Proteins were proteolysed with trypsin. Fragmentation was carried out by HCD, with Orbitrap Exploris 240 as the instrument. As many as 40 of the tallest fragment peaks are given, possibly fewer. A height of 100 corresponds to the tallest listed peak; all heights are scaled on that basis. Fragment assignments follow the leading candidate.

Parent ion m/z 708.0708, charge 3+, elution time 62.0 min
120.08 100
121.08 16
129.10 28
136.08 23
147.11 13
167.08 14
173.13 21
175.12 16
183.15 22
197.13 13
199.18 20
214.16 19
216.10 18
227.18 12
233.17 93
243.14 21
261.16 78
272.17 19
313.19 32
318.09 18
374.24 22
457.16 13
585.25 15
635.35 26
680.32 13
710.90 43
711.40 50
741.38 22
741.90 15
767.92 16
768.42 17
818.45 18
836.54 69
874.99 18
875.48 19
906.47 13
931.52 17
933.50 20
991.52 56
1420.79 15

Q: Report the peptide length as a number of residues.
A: Residues: 19.

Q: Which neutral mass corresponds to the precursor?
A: The neutral mass is 2121.191 Da, from (m/z − 1.00728) × 3.

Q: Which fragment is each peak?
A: y1 at 175.12, y2 at 272.17, y8 at 836.54, y13 at 1420.79, y13++ at 710.90, y14++ at 767.92, y15++ at 818.45, y16++ at 874.99, y17++ at 931.52, b2 at 261.16, b3 at 374.24, b13++ at 741.90, b14-H2O++ at 768.42, a2 at 233.17, internal-PV at 197.13, internal-LL-CO at 199.18, internal-TN at 216.10, internal-LL at 227.18, internal-PEDD at 457.16, internal-PEDDK at 585.25, imm(F) at 120.08, y13++ isotope at 711.40

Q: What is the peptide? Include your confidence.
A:
1. LFLLTNPEDDKPVAVVVPR [almost certain, 99%]

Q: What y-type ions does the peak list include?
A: y1, y2, y8, y13, y14, y15, y16 and y17.

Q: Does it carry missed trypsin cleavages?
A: There are none.

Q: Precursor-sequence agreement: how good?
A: Calculated m/z: 708.0684; error: +3.4 ppm.